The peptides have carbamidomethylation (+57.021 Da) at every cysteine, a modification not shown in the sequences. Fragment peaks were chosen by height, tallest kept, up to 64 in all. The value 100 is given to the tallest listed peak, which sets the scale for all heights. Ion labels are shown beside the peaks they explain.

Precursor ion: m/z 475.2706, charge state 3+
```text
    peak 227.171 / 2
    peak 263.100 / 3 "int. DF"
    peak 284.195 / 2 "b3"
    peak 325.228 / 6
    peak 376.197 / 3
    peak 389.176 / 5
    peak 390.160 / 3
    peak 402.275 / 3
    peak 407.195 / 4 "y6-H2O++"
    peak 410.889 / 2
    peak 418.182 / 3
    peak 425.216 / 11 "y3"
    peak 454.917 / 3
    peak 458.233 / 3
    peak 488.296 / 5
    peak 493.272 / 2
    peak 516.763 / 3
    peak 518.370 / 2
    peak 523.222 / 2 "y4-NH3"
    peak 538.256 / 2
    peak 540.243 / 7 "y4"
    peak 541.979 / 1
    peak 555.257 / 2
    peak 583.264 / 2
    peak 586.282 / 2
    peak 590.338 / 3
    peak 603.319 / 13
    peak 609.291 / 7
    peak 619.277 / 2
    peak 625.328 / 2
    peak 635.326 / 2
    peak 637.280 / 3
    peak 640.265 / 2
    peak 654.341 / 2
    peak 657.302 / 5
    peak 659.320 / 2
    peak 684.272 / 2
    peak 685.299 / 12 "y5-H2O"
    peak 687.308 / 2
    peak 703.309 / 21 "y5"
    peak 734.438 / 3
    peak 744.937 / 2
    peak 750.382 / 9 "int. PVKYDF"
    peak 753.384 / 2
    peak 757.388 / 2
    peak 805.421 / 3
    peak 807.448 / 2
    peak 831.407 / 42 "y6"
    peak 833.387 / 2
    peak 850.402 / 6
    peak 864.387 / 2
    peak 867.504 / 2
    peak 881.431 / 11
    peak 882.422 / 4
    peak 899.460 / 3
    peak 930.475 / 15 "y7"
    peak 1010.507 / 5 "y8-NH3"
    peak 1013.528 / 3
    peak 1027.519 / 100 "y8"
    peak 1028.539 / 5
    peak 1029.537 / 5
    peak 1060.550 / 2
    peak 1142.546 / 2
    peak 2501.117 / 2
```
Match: AVIIPVKYDFMK
How sure: confident
Modifications: none | Matched intensity: 59% | Cleavages seen: 7 of 11 | Protein: Uncharacterized protein (SAMN05444388_103401, A0A1M5LAX0) | Protein positions: 26-37 | Species: Flavobacterium johnsoniae

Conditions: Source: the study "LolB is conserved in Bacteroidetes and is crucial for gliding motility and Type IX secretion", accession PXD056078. The sample was prepared from Flavobacterium johnsoniae. Membranes pelleted by ultracentrifugation, inner membrane solubilized with N-lauroylsarcosine; FASP trypsin digestion; nanoElute2 60 min gradient, C18 25 cm column; timsTOF Pro PASEF; PEAKS label-free quantification. enzyme=trypsin. Note that the instrument was timsTOF Pro.